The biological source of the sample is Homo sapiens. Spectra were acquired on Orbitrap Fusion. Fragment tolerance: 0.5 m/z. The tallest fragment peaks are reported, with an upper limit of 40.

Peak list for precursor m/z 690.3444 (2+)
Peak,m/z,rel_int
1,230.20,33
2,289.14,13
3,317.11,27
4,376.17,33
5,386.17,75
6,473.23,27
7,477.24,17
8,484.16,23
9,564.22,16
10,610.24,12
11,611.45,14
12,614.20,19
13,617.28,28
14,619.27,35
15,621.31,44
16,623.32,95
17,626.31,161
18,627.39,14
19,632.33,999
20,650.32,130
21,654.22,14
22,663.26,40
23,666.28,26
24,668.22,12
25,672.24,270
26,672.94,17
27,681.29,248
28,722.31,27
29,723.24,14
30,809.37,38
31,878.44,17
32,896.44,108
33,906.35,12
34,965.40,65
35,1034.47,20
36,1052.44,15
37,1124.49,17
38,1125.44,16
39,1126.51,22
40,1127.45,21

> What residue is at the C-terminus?
The residue is lysine (K).

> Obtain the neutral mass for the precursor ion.
1378.674 Da, calculated as (m/z − 1.00728) × 2.

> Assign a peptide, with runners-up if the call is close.
[TMT6plex]-SS[Phospho]SSTGSTK[TMT6plex]
P(correct): 95%
Competing matches: none in contention

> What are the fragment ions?
m/z 289.14: a1
m/z 317.11: b1
m/z 376.17: y1
m/z 386.17: b2-H3PO4
m/z 473.23: b3-H3PO4
m/z 477.24: y2
m/z 484.16: b2
m/z 621.31: y4
m/z 681.29: parent-H2O++
m/z 722.31: y5
m/z 723.24: y5 iso1
m/z 809.37: y6
m/z 878.44: y7-H2O
m/z 896.44: y7
m/z 906.35: b8-H3PO4
m/z 965.40: y8-H3PO4